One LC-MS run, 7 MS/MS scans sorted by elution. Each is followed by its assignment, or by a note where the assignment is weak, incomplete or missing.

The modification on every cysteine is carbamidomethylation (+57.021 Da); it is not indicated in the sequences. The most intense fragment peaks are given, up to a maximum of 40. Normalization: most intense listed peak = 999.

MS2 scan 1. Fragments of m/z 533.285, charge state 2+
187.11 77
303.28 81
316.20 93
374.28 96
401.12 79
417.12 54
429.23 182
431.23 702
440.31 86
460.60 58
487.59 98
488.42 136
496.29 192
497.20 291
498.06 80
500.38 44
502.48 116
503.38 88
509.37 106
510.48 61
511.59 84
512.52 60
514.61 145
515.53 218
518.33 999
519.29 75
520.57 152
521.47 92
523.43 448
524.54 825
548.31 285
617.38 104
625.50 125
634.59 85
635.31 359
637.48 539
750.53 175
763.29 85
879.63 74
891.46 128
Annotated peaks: nothing assigned
Peptide: no confident match

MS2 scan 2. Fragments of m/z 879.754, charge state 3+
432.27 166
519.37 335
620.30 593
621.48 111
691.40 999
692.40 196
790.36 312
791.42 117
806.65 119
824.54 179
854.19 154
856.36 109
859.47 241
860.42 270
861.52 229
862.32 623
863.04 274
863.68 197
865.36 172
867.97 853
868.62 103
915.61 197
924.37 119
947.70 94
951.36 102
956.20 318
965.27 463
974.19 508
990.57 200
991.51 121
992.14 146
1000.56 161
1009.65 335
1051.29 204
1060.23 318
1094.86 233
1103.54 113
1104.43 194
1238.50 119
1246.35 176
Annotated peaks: 691.40 y7; 620.30 y6; 974.19 b19^2; 965.27 b19-H2O^2; 519.37 y5; 1009.65 b20^2; 1060.23 b21^2; 790.36 y8; 860.42 y9-NH3; 859.47 y9-H2O; 1051.29 b21-H2O^2; 990.57 y10; 915.61 b18-H2O^2; 692.40 y7 iso1; 1104.43 y11; 824.54 b16^2; 432.27 y4; 1000.56 b20-H2O^2; 991.51 y10 iso1; 924.37 b18^2; 1103.54 b22^2; 621.48 y6 iso1; 951.36 b9-H2O
Peptide: EEKPIGSVESSTDSSNISVATSGNNK
Confidence: 90%
Competing matches: none
Elemental formula: C106H177N31O47
Theoretical neutral mass: 2636.2413 Da
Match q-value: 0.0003
From protein: Protein EAP1 (EAP1, P36041)
Order not shown by the fragments: E1-S15, I17-S18, G23-K26

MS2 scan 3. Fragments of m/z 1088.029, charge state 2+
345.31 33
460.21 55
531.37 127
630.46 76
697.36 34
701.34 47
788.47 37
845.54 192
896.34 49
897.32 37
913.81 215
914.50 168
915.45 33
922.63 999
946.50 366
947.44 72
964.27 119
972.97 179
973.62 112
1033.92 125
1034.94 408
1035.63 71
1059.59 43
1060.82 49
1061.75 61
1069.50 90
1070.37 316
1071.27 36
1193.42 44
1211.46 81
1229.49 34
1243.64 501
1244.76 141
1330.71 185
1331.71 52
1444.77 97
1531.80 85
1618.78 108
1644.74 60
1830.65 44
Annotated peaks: 922.63 y19^2; 1243.64 y13; 946.50 y10; 913.81 y19-H2O^2; 845.54 y9 or b8; 1330.71 y14 or b13; 972.97 y20^2; 914.50 b9-H2O; 1244.76 y13 iso1; 531.37 y5; 964.27 y20-H2O^2; 1618.78 y17; 1444.77 y15; 1531.80 y16; 1211.46 b12-H2O; 630.46 y6; 947.44 y10 iso1; 1644.74 b17; 460.21 y4; 701.34 y7; 1830.65 b19; 1059.59 y11; 788.47 y8; 1229.49 b12; 345.31 y3
Peptide: ETTPQSSNSPSITGSAVADVAR
Confidence: 99%
Competing matches: none
Elemental formula: C88H147N27O37
Theoretical neutral mass: 2174.0451 Da
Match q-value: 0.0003
From protein: Auxilin-like clathrin uncoating factor SWA2 (SWA2, Q06677)
Order not shown by the fragments: E1-T2, P4-Q5, N8-S9, P10-S11, T13-G14, V20-R22

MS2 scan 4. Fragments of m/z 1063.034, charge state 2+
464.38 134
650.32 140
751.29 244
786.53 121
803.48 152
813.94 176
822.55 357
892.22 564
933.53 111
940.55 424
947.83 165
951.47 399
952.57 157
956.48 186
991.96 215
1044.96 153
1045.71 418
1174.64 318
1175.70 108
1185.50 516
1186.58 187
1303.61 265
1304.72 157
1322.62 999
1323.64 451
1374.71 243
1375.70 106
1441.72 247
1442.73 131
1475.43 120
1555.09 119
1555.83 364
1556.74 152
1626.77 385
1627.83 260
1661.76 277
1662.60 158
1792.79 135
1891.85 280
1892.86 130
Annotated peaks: nothing assigned
Peptide: unknown

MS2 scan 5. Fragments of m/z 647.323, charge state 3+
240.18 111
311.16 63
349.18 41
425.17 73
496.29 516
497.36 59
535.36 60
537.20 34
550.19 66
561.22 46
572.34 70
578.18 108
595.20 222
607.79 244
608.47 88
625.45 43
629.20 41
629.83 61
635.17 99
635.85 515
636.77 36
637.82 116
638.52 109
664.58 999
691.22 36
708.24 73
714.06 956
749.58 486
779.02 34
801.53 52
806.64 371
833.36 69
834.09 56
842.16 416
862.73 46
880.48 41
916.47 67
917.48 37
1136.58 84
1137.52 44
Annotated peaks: 664.58 y13^2; 714.06 y14^2; 496.29 b5-H2O; 749.58 y15^2; 842.16 y17^2; 806.64 y16^2; 607.79 y12^2; 595.20 b6-H2O; 240.18 b2-H2O; 425.17 b4-H2O; 572.34 y11^2; 311.16 b3-H2O; 497.36 b5-H2O iso1
Peptide: EQANAVIAAMDGTVIDGHK
Confidence: 90%
Competing matches: none
Elemental formula: C81H134N24O29S
Theoretical neutral mass: 1938.9469 Da
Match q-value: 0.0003
From protein: Multiple RNA-binding domain-containing protein 1 (MRD1, Q06106)
Order not shown by the fragments: E1-Q2, A9-K19

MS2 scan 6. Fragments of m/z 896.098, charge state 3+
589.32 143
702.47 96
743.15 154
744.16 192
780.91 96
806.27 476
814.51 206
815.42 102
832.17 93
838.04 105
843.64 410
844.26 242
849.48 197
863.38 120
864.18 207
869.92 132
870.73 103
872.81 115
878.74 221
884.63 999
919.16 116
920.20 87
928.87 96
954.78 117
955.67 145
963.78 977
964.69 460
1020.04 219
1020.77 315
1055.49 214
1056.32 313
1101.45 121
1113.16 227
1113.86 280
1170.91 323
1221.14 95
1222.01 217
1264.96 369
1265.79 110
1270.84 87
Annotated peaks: 963.78 y16^2; 806.27 y13^2; 843.64 y22^3; 1264.96 y22^2; 1170.91 y20^2; 1113.16 y19^2; 1020.04 y17^2; 1055.49 y18^2; 814.51 y21^3 or b9-H2O; 849.48 y7; 589.32 y5; 863.38 y14^2; 702.47 y6; 780.91 y20^3; 1221.14 y21^2; 832.17 b9; 1270.84 b23^2
Peptide: GTSTDDAIAEDKENFKDFLSINQK
Confidence: 99%
Competing matches: none
Elemental formula: C115H180N30O44
Theoretical neutral mass: 2685.2770 Da
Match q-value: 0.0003
From protein: Protein EMP47 (EMP47, P43555)
Order not shown by the fragments: G1-T2, K12-D17, S20-Q23

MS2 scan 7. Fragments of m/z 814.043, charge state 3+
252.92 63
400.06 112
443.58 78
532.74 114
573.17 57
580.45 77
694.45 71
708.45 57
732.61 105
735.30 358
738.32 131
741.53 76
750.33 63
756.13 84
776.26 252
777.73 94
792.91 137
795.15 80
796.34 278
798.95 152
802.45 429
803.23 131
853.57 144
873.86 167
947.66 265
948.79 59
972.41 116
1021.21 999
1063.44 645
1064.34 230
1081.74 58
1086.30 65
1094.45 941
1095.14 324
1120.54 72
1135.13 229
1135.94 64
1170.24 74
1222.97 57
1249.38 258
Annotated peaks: 1021.21 y16^2; 1094.45 y17^2; 1063.44 y9; 735.30 y12^2; 947.66 y15^2; 1249.38 b9; 1064.34 y9 iso1; 873.86 y14^2; 738.32 y6; 972.41 b7; 532.74 y9^2; 400.06 b3; 252.92 b2; 573.17 y5-H2O
Peptide: DHFFFYDYNKPLDFSDEIK
Confidence: 99%
Competing matches: none
Elemental formula: C117H154N24O34
Theoretical neutral mass: 2439.1059 Da
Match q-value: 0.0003
From protein: Protein-lysine N-methyltransferase EFM5 (EFM5, P53200)
Order not shown by the fragments: D1-H2, Y6-D7, Y8-N9, P11-D13, F14-K19

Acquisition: Organism: Saccharomyces cerevisiae. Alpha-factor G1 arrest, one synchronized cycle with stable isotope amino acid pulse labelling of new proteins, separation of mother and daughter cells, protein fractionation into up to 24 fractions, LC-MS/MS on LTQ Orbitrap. Recorded for this sample: material: daughter cells; treatment: alpha-factor synchronization; time: one cell cycle after G1 release; fraction: fraction 3. The digest was prepared with trypsin. Data acquired on LTQ Orbitrap. Low-resolution MS/MS; allow 0.5 m/z on fragment masses.